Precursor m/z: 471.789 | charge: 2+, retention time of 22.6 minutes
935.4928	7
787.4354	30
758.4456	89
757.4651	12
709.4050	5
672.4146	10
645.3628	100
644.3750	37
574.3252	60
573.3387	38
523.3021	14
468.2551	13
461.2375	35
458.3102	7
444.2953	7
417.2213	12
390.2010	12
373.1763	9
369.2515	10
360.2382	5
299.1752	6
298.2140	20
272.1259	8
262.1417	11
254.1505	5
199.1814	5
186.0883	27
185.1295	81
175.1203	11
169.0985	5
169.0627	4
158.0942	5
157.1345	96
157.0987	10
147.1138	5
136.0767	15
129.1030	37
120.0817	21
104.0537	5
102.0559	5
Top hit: ALLALAQDK - confident, 99%
Molecular formula: C42H75N11O13; Explained intensity: 63%; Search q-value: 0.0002; Protein: FAD/FMN-containing dehydrogenase (C3Y92_16720, A0A4P6HTL0)
Peak identities: y1-H2O at 129.10; y1 at 147.11; a2 at 157.13; b2 at 185.13; y2 at 262.14; b3 at 298.21; b4 at 369.25; y3-NH3 at 373.18; y3 at 390.20; y4 at 461.24; y5 at 574.33; y6 at 645.36; y7 at 758.45

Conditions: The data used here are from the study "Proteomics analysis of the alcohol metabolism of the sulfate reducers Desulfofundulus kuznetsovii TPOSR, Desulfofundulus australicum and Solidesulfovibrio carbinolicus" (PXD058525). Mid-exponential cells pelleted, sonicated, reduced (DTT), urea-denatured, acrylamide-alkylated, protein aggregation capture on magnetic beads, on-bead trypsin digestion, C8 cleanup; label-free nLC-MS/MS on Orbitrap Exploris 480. Recorded for this sample: material: cells; genotype: wild type; treatment: electron donor: ethanol; dose: 20 mM; medium: sulfate basal medium with cobalt and vitamin B12; time: mid-exponential phase. Digestion protease: trypsin. For these measurements the instrument was Orbitrap Exploris 480 and fragmentation was done by HCD.